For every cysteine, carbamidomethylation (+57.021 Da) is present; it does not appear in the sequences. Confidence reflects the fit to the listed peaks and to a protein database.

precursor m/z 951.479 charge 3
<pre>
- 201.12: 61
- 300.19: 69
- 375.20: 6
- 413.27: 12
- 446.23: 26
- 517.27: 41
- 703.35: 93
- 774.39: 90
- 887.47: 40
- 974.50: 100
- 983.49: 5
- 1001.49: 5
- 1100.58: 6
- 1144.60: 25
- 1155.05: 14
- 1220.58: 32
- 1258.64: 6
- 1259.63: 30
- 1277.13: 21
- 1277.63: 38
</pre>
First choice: SLVLMDEVGRGTSTFDGLSLAWAAAER
Probability correct: 99%
Elemental formula: C124H198N34O41S
Monoisotopic mass: 2851.4174 Da
Share of listed intensity explained: 94%
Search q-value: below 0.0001
Source protein: DNA mismatch repair protein MutS (mutS, Q88ME7)
Species: Pseudomonas putida
What each peak is:
b2+: 201.12
b3+: 300.19
y3+: 375.20
b4+: 413.27
y4+: 446.23
y5+: 517.27
y6+: 703.35
y7+: 774.39
y9+: 974.50
b19++: 983.49
b10+: 1100.58
y11+: 1144.60
y22++: 1155.05
y23++: 1220.58
b12+: 1258.64
y12+: 1259.63
y24++: 1277.13
y24++ isotope: 1277.63

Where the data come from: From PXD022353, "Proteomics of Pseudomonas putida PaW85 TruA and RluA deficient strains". The analysed material came from Pseudomonas putida KT2440. Sample details: strain: PaW85 (KT2440 isogenic); material: whole cells; genotype: rluA deletion; medium: M9 glucose + casamino acids; time: mid-log phase. The peptides result from digestion with trypsin. The experiment used LTQ Orbitrap XL as its mass spectrometer.